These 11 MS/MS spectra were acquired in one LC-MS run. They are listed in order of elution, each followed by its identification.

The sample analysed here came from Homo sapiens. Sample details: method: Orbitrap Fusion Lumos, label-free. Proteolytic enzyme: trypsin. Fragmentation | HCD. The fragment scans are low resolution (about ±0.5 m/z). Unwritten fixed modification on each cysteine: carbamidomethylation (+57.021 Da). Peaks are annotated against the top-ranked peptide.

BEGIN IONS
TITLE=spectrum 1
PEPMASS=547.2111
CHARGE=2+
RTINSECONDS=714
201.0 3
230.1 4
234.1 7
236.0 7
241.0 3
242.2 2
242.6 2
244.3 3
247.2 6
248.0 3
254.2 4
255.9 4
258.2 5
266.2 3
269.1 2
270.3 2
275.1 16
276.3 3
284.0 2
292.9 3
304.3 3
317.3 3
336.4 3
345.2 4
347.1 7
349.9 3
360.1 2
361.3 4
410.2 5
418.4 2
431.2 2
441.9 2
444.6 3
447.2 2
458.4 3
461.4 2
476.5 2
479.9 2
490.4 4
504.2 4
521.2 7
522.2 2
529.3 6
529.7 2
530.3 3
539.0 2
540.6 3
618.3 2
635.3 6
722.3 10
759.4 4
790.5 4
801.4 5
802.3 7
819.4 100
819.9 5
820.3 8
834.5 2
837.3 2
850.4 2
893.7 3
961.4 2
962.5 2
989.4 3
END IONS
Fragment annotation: 304.3 y2 +ER; 361.3 y3 +G; 635.3 y5 +NC; 722.3 y6 +S; 819.4 y7 +P; 275.1 b2 +NC; 504.2 y4-NH3; 618.3 y5-NH3; 801.4 y7-H2O; 802.3 y7-NH3; 961.4 y8-H2O; 258.2 b2-NH3; 247.2 a2
Possible peptides:
1. NCPSNCGER (prob. 99%)

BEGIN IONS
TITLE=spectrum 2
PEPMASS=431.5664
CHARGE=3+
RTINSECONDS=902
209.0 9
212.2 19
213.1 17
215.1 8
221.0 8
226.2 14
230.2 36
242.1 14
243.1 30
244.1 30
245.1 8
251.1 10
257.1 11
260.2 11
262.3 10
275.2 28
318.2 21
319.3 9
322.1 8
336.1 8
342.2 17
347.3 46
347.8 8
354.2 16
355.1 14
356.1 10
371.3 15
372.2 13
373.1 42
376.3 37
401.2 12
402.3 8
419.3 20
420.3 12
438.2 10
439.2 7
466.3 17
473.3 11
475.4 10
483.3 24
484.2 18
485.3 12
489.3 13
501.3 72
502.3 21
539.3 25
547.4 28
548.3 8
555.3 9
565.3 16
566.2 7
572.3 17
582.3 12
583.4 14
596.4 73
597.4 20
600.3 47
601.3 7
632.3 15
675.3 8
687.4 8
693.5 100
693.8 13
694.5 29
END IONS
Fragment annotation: 275.2 y2 +KK; 376.3 y3 +T; 539.3 y4 +Y; 596.4 y5 +G; 693.5 y6 +P; 347.3 y6++; 243.1 b2 +KN; 501.3 b4 +EE; 251.1 b4++; 600.3 b5 +V; 675.3 y6-H2O; 354.2 b3-H2O; 483.3 b4-H2O; 502.3 b4 isotope; 597.4 y5 isotope; 601.3 b5 isotope
Possible peptides:
1. KNEEVPGYTKK (prob. 99%)

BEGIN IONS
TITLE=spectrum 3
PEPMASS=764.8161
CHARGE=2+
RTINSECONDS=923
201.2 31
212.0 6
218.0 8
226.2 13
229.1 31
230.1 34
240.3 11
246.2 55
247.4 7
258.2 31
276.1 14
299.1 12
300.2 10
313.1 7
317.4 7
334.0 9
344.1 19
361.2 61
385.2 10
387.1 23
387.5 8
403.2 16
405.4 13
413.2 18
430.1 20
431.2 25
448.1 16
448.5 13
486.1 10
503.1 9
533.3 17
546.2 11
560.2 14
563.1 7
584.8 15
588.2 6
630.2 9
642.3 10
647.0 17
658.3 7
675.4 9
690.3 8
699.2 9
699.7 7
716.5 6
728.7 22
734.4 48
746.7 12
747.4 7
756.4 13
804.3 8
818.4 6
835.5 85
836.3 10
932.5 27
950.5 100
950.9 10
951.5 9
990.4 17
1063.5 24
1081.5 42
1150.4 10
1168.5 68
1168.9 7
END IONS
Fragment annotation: 276.1 y2 +EK; 533.3 y4 +KE; 734.4 y6 +SN; 835.5 y7 +T; 950.5 y8 +D; 1081.5 y9 +M; 1168.5 y10 +S; 584.8 y10++; 642.3 y11++ +D; 699.2 y12++ +N; 246.2 b2 +MN; 361.2 b3 +D; 448.1 b4 +S; 258.2 y2-H2O; 630.2 y5-NH3; 716.5 y6-H2O; 818.4 y7-NH3; 932.5 y8-H2O; 1063.5 y9-H2O; 690.3 y12-H2O++; 229.1 b2-NH3; 344.1 b3-NH3; 430.1 b4-H2O; 431.2 b4-NH3; 218.0 a2; 836.3 y7 isotope
Possible peptides:
1. MNDSMDTSNKEEK (prob. 99%)

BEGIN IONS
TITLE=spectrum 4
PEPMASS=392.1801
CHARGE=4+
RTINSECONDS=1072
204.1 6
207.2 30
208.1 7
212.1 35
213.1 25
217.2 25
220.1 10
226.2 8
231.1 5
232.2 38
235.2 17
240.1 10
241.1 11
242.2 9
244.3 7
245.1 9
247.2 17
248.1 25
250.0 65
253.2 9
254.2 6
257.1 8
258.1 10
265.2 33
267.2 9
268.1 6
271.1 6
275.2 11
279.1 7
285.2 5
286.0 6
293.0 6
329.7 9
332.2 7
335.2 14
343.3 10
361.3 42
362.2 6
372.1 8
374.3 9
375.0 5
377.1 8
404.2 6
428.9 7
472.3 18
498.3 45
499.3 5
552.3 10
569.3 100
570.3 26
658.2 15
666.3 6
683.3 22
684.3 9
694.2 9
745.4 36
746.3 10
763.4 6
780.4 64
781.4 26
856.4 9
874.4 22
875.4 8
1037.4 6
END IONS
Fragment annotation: 232.2 y2 +GR; 361.3 y3 +E; 498.3 y4 +H; 250.0 y4++; 658.2 y5 +C; 329.7 y5++; 745.4 y6 +S; 874.4 y7 +E; 1037.4 y8 +Y; 265.2 b5++; 343.3 y3-H2O; 856.4 y7-H2O; 428.9 y7-H2O++; 244.3 a3; 362.2 y3 isotope; 499.3 y4 isotope; 746.3 y6 isotope; 875.4 y7 isotope
Possible peptides:
1. GTLKEYESCHEGR (prob. 99%)

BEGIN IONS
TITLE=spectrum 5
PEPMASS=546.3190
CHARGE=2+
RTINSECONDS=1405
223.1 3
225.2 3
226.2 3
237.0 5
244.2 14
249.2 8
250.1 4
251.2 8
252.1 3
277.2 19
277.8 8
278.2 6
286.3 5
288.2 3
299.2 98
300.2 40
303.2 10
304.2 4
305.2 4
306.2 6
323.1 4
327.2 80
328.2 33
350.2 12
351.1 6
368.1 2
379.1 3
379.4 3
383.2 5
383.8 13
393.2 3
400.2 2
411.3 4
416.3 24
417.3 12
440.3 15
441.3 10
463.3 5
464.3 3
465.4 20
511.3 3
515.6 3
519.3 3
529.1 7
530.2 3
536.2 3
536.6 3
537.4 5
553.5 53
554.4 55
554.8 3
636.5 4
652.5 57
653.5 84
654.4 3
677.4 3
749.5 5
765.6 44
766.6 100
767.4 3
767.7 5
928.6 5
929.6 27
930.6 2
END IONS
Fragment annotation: 303.2 y2 +KR; 416.3 y3 +L; 553.5 y4 +H; 277.2 y4++; 652.5 y5 +V; 765.6 y6 +I; 928.6 y7 +Y; 327.2 b2 +YY; 440.3 b3 +I; 286.3 y2-NH3; 299.2 a2; 511.3 a4; 537.4 prec-H2O++
Possible peptides:
1. YYIVHLKR (prob. 98%)

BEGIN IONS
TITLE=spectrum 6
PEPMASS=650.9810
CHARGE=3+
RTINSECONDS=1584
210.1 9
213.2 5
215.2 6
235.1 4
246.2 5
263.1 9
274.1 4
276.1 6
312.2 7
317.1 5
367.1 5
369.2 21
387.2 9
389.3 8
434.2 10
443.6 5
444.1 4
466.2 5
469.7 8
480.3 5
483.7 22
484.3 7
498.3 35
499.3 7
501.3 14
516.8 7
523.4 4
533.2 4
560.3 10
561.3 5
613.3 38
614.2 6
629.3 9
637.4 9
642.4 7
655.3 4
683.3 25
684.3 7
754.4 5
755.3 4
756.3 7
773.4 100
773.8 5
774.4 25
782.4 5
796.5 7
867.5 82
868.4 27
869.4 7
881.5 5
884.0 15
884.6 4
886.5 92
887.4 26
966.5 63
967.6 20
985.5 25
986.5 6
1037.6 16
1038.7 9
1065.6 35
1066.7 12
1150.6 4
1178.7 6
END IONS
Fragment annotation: 312.2 y2 +HR; 369.2 y3 +G; 498.3 y4 +E; 613.3 y5 +D; 773.4 y6 +C; 387.2 y6++; 886.5 y7 +I; 985.5 y8 +V; 884.0 y15++; 501.3 b4; 655.3 b6 +PG; 867.5 b8 +PD; 434.2 b8++; 966.5 b9 +V; 483.7 b9++; 1065.6 b10 +V; 1178.7 b11 +I; 480.3 y4-H2O; 756.3 y6-NH3; 637.4 b6-H2O; 1037.6 a10; 499.3 y4 isotope; 614.2 y5 isotope; 887.4 y7 isotope; 967.6 b9 isotope; 986.5 y8 isotope; 1066.7 b10 isotope
Possible peptides:
1. ALCRPGPDVVICDEGHR (prob. 99%)

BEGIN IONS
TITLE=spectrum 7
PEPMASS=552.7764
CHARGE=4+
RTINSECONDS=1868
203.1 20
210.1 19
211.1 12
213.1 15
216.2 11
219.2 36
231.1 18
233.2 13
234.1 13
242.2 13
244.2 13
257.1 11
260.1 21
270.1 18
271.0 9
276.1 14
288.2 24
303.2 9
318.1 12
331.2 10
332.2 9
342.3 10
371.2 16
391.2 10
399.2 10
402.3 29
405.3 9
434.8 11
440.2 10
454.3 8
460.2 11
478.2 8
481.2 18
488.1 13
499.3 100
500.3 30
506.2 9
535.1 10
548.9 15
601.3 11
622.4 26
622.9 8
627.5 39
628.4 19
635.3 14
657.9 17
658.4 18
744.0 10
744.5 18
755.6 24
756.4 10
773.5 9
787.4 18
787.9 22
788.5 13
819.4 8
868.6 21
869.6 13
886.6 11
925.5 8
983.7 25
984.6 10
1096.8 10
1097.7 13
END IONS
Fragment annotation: 234.1 y2 +SK; 402.3 y4 +PA; 499.3 y5 +P; 627.5 y6 +K; 755.6 y7 +K; 868.6 y8 +L; 434.8 y8++; 983.7 y9 +D; 1096.8 y10 +L; 548.9 y10++; 622.4 y11++ +F; 657.9 y12++ +A; 744.0 y14++ +GD; 787.4 y15++ +S; 219.2 b2 +SM; 276.1 b3 +G; 405.3 b4 +E; 506.2 b5 +T; 635.3 b6 +E; 216.2 y2-H2O; 288.2 y3-NH3; 478.2 a5; 500.3 y5 isotope; 628.4 y6 isotope; 869.6 y8 isotope; 984.6 y9 isotope
Possible peptides:
1. SMGETESGDAFLDLKKPPASK (prob. 99%)

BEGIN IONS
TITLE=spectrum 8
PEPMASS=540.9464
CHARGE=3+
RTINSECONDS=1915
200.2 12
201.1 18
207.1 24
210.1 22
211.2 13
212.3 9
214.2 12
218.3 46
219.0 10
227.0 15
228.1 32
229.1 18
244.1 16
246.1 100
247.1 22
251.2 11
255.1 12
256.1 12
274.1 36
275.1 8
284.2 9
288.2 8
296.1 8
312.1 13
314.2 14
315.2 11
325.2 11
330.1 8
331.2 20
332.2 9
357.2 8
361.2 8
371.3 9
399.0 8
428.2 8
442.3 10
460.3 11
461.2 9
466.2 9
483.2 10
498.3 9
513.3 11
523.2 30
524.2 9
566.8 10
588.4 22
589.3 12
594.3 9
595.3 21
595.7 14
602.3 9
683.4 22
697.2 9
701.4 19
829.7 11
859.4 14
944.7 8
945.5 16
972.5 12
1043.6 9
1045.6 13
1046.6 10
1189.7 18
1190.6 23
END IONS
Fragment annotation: 218.3 y2 +AK; 331.2 y3 +I; 460.3 y4 +E; 588.4 y5 +K; 701.4 y6 +L; 944.7 y8 +DQ; 1045.6 y9 +T; 523.2 y9++; 566.8 y10++ +S; 1189.7 y11 +G; 595.3 y11++; 246.1 b3 +SAS; 442.3 y4-H2O; 228.1 b3-H2O; 330.1 b7-H2O++; 1046.6 y9 isotope
Possible peptides:
1. SASWGSTDQLKEIAK (prob. 99%)

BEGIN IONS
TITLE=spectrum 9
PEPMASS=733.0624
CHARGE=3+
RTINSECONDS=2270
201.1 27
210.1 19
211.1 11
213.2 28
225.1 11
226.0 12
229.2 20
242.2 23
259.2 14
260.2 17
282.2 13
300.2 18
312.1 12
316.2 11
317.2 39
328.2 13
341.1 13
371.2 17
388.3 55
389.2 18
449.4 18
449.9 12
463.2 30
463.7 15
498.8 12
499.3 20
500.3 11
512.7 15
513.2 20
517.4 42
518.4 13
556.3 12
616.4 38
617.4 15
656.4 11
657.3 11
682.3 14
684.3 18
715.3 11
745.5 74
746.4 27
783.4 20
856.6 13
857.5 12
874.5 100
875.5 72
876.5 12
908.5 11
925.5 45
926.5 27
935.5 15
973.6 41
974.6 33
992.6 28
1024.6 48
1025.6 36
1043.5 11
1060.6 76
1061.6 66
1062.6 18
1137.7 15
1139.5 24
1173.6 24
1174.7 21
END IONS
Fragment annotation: 260.2 y2 +LK; 317.2 y3 +G; 388.3 y4 +A; 517.4 y5 +E; 616.4 y6 +V; 745.5 y7 +E; 874.5 y8 +E; 973.6 y9 +V; 1060.6 y10 +S; 1173.6 y11 +L; 242.2 b2 +LK; 682.3 b6; 925.5 b9 +SGV; 463.2 b9++; 1024.6 b10 +V; 513.2 b10++; 1137.7 b11 +L; 908.5 b9-NH3; 389.2 y4 isotope; 518.4 y5 isotope; 617.4 y6 isotope; 746.4 y7 isotope; 875.5 y8 isotope; 926.5 b9 isotope; 1025.6 b10 isotope; 1174.7 y11 isotope
Possible peptides:
1. LKESSHSGVVLSVEEVEAGLK (prob. 99%)

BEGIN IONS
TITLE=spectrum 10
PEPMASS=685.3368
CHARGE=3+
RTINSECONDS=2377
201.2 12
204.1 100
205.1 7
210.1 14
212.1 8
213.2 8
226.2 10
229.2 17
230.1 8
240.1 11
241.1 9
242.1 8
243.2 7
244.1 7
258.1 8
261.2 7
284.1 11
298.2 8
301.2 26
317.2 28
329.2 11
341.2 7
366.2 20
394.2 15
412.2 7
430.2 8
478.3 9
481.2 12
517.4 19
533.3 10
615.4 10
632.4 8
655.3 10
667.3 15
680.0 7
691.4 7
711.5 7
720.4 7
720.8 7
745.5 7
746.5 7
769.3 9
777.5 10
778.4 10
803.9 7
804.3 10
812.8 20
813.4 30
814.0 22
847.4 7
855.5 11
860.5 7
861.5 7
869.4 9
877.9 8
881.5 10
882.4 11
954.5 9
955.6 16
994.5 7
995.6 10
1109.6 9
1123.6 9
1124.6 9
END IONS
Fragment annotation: 204.1 y2 +GK; 317.2 y3 +I; 430.2 y4 +L; 517.4 y5 +S; 632.4 y6 +D; 745.5 y7 +I; 720.4 y12++; 877.9 y14++ +KW; 301.2 b3 +NGE; 746.5 b6 +KWM; 769.3 b12++; 812.8 b13++ +S; 869.4 b14++ +L; 954.5 b16++ +IG; 711.5 y12-H2O++; 284.1 b3-NH3; 803.9 b13-H2O++; 860.5 b14-H2O++; 615.4 b5 or y6-NH3; 655.3 b10++ or y11++
Possible peptides:
1. NGEKWMDRYEIDSLIGK (prob. 99%)

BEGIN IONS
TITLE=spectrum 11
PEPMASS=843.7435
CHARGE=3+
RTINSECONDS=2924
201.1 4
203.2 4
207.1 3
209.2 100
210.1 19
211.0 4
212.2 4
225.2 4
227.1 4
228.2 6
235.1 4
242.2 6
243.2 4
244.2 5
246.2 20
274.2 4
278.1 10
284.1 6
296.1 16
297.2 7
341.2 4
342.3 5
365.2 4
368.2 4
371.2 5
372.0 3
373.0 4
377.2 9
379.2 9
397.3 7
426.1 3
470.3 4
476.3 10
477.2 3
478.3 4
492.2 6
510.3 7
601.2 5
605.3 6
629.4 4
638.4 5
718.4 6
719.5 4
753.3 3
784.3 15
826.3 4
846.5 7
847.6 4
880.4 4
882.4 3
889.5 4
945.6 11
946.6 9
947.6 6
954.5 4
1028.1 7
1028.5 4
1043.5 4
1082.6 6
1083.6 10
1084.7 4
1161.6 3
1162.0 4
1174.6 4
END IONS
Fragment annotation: 246.2 y2 +VK; 377.2 y3 +M; 476.3 y4 +V; 605.3 y5 +E; 846.5 y7 +QL; 945.6 y8 +V; 209.2 b2 +AH; 296.1 b3 +S; 397.3 b4 +T; 510.3 b5 +L; 638.4 b6 +Q; 753.3 b7 +D; 882.4 b8 +E; 228.2 y2-H2O; 278.1 b3-H2O; 379.2 b4-H2O; 784.3 b14-NH3++ or b14-H2O++; 847.6 y7 isotope
Possible peptides:
1. AHSTLQDEAESFMHVQLEVMVK (prob. 99%)